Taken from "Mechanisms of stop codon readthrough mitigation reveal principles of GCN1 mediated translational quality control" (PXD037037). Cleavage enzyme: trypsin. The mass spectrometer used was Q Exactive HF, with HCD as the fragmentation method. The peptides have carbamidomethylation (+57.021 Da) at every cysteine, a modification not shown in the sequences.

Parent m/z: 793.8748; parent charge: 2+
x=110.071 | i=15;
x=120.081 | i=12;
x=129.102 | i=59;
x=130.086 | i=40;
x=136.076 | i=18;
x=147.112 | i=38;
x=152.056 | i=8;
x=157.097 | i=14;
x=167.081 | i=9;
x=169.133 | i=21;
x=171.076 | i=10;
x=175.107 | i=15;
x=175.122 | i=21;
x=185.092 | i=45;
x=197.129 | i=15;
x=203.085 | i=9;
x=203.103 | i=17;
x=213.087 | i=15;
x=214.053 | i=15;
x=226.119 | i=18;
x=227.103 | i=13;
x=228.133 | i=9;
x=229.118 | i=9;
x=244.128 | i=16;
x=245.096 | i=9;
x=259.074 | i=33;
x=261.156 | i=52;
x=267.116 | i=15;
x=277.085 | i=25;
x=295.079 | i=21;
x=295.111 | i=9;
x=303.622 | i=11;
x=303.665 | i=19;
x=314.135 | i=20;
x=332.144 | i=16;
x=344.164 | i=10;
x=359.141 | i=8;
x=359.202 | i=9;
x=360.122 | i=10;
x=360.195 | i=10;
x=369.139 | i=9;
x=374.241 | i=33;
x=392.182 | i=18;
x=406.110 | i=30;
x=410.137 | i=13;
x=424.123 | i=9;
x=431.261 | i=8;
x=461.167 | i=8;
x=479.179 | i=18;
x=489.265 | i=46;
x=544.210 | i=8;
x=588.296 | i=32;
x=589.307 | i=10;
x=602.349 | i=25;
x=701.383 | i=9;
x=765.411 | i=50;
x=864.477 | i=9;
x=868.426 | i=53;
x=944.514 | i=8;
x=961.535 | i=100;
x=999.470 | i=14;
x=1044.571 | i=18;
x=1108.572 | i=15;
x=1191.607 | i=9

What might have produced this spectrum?
TTEM(ox)M(ox)PVYLDLNK (very strong)

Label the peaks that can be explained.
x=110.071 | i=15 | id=?;
x=120.081 | i=12 | id=?;
x=129.102 | i=59 | id=y1-H2O+;
x=130.086 | i=40 | id=y1-NH3+;
x=136.076 | i=18 | id=Imm-Y;
x=147.112 | i=38 | id=y1+;
x=152.056 | i=8 | id=?;
x=157.097 | i=14 | id=?;
x=167.081 | i=9 | id=?;
x=169.133 | i=21 | id=int PV-CO;
x=171.076 | i=10 | id=?;
x=175.107 | i=15 | id=a2+;
x=175.122 | i=21 | id=?;
x=185.092 | i=45 | id=b2-H2O+;
x=197.129 | i=15 | id=int PV;
x=203.085 | i=9 | id=?;
x=203.103 | i=17 | id=b2+;
x=213.087 | i=15 | id=?;
x=214.053 | i=15 | id=?;
x=226.119 | i=18 | id=?;
x=227.103 | i=13 | id=?;
x=228.133 | i=9 | id=int LN;
x=229.118 | i=9 | id=int LD;
x=244.128 | i=16 | id=y2-NH3+;
x=245.096 | i=9 | id=int M(ox)P;
x=259.074 | i=33 | id=int EM(ox)-H2O;
x=261.156 | i=52 | id=y2+;
x=267.116 | i=15 | id=?;
x=277.085 | i=25 | id=int EM(ox);
x=295.079 | i=21 | id=int M(ox)M(ox);
x=295.111 | i=9 | id=?;
x=303.622 | i=11 | id=?;
x=303.665 | i=19 | id=?;
x=314.135 | i=20 | id=b3-H2O+;
x=332.144 | i=16 | id=b3+;
x=344.164 | i=10 | id=int M(ox)PV;
x=359.141 | i=8 | id=?;
x=359.202 | i=9 | id=?;
x=360.122 | i=10 | id=?;
x=360.195 | i=10 | id=?;
x=369.139 | i=9 | id=?;
x=374.241 | i=33 | id=y3+;
x=392.182 | i=18 | id=int YLD;
x=406.110 | i=30 | id=?;
x=410.137 | i=13 | id=?;
x=424.123 | i=9 | id=?;
x=431.261 | i=8 | id=?;
x=461.167 | i=8 | id=b4-H2O+;
x=479.179 | i=18 | id=b4+;
x=489.265 | i=46 | id=y4+;
x=544.210 | i=8 | id=?;
x=588.296 | i=32 | id=?;
x=589.307 | i=10 | id=?;
x=602.349 | i=25 | id=y5+;
x=701.383 | i=9 | id=int PVYLDL;
x=765.411 | i=50 | id=y6+;
x=864.477 | i=9 | id=y7+;
x=868.426 | i=53 | id=?;
x=944.514 | i=8 | id=y8-NH3+;
x=961.535 | i=100 | id=y8+;
x=999.470 | i=14 | id=?;
x=1044.571 | i=18 | id=y9-CH4SO+;
x=1108.572 | i=15 | id=y9+;
x=1191.607 | i=9 | id=y10-CH4SO+

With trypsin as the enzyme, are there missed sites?
No missed cleavages.

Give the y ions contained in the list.
y1, y2, y3, y4, y5, y6, y7, y8 and y9.

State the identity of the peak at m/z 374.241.
mz=374.241; ion=y3+; description=the last 3 residues (LNK), charge 1+

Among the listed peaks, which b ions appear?
b2, b3 and b4.